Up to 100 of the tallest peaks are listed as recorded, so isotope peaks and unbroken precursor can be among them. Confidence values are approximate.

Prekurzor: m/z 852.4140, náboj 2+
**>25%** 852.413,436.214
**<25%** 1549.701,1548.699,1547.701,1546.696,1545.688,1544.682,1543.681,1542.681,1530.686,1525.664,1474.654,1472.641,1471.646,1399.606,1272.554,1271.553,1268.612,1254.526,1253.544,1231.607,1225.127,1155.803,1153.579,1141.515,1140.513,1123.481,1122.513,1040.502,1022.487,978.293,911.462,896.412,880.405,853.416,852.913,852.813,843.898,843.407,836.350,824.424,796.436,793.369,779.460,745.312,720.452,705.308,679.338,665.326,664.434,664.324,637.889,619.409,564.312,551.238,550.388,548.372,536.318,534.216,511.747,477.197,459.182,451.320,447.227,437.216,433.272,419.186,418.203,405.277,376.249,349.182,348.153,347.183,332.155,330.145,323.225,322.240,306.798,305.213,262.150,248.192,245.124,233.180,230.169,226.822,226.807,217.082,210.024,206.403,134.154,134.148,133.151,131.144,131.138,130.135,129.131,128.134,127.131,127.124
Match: [TMTpro]-QMPYSELDSSSR 99%
Mods: a TMTpro tag on the N-terminus | Molecular formula: C65[13C]7H115N17[15N]2O26S | Mass error: -1.3 ppm | Explained intensity: 67% | Protein match: HD-GYP domain-containing protein (Bd1762, Q6MM79) | Protein positions: 42-53
Fragment matches: 262.150: y2; 349.182: y3; 436.214: y4; 551.238: y5; 664.324: y6; 793.369: y7; 880.405: y8; 1140.513: y10; 1271.553: y11; 433.272: b1; 564.312: b2; 824.424: b4; 911.462: b5; 1040.502: b6; 1153.579: b7; 1268.612: b8; 245.124: y2-NH3; 332.155: y3-NH3; 418.203: y4-H2O; 419.186: y4-NH3; 534.216: y5-NH3; 1122.513: y10-H2O; 1123.481: y10-NH3; 1253.544: y11-H2O; 1254.526: y11-NH3; 1022.487: b6-H2O; 405.277: a1; 536.318: a2; 796.436: a4; 843.407: p-H2O^2+; 852.413: p^2+; 217.082: internal SE; 330.145: internal PYS-H2O; 348.153: internal PYS; 477.197: internal PYSE; 705.308: internal PYSELD; 305.213: whole tag; 127.124: tag reporter; 127.131: tag reporter; 128.134: tag reporter; 129.131: tag reporter; 130.135: tag reporter; 131.138: tag reporter; 131.144: tag reporter; 133.151: tag reporter; 134.148: tag reporter; 134.154: tag reporter; 437.216: y4 13C; 665.326: y6 13C; 852.913: p^2+ 13C; 853.416: p^2+ 13C2; 1141.515: y10 13C; 1272.554: y11 13C

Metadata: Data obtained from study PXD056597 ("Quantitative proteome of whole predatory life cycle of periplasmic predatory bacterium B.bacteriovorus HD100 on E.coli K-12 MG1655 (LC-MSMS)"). The sample analysed here came from Bdellovibrio bacteriovorus HD100. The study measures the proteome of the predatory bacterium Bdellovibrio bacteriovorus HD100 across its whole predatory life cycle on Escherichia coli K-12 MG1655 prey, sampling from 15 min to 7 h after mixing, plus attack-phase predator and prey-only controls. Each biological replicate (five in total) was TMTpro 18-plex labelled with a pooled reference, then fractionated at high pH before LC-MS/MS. Experimental condition: strain: HD100 and K-12 MG1655; material: cell pellet; genotype: wild type; medium: Ca/HEPES buffer. The digesting enzyme was trypsin. Measured on Orbitrap Fusion Lumos.